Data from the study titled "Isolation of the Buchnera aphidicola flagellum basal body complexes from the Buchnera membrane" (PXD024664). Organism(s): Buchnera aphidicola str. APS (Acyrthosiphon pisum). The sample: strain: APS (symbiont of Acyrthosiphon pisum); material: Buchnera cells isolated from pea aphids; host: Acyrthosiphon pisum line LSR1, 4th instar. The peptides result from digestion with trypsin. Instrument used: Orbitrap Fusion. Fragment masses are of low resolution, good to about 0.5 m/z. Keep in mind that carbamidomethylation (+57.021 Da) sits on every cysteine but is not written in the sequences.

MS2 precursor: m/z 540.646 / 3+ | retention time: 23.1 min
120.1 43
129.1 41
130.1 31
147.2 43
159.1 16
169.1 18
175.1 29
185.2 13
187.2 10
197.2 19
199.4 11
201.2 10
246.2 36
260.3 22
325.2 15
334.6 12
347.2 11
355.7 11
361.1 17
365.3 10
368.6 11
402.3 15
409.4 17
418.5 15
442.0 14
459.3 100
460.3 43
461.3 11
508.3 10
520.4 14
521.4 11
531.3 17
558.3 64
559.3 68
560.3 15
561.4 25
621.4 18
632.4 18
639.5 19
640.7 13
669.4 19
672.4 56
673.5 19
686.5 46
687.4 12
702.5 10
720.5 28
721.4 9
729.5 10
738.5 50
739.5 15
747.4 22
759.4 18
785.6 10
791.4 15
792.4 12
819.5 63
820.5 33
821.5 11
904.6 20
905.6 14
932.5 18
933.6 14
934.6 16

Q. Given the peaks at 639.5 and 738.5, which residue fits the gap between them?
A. The residue mass of valine (V) is 99.1, which matches the gap of 99.0.

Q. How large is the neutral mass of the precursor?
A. The m/z less the proton mass (1.00728), all multiplied by 3, is 1618.916 Da.

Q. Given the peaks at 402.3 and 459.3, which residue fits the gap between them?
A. Peak-to-peak difference 57.0; matches glycine (G), residue mass 57.0.

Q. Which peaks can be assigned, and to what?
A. 175.1 = y1 | 185.2 = a2 | 402.3 = y4 | 409.4 = b8-H2O++ or a4 | 418.5 = b8++ | 442.0 = y9++ | 459.3 = y5 | 558.3 = y6 | 621.4 = b6-H2O | 639.5 = b6 | 669.4 = y7-NH3 | 686.5 = y7 | 687.4 = y7 M+1 | 720.5 = b7-H2O | 721.4 = b7-H2O M+1 | 738.5 = b7 | 739.5 = b7 M+1 | 785.6 = y8 | 934.6 = b9

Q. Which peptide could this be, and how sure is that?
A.
* IVSHTTVPVQVGGGIR: 0.99

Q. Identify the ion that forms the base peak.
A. The m/z 459.3 peak is y5, meaning the last 5 residues (GGGIR), charge 1+.